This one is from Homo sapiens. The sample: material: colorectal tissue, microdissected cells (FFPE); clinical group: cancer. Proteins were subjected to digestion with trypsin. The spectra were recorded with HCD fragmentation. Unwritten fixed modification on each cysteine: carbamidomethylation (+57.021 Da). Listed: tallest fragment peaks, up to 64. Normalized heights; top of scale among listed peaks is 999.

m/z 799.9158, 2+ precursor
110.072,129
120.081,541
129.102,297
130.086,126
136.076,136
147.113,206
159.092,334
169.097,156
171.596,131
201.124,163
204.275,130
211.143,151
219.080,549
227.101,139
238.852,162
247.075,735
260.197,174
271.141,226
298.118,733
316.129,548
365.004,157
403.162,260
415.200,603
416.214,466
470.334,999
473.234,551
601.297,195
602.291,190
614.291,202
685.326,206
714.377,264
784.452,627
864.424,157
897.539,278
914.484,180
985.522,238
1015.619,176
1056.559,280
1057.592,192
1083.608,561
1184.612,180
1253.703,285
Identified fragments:
| m/z | ion |
|---|---|
| 129.102 | y1-H2O |
| 130.086 | y1-NH3 |
| 147.113 | y1 |
| 159.092 | imm(W) |
| 201.124 | internal-SL |
| 271.141 | internal-QAA |
| 298.118 | b2-H2O |
| 316.129 | b2 |
| 415.200 | b3 |
| 416.214 | y4 |
| 473.234 | y5 |
| 601.297 | y6 |
| 614.291 | b5 |
| 685.326 | b6 |
| 714.377 | y7 |
| 914.484 | y9 |
| 985.522 | y10 |
| 1056.559 | y11 |
| 1184.612 | y12 |
Putative peptide: [Acetyl]-SWVQAASLIQGPGDK (very high)
Formula: C71H111N19O23
Calculated mass: 1597.8100 Da
Precursor error: +4.4 ppm
Bond coverage: 10 of 14
Source protein: Protein YAE1 homolog (YAE1, Q9NRH1)
Residues: 2-16
Neutral mass: 1597.817 Da
Order not fixed by the main ion series: S1-W2, S7-L8, P12-D14
Likely co-fragmented peptide: DMVGLDALDAQPLLK (2+), giving b2 247.075, y2 260.197, b4 403.162, y4 470.334, y7 784.452, y8 897.539, y10 1083.608, y12 1253.703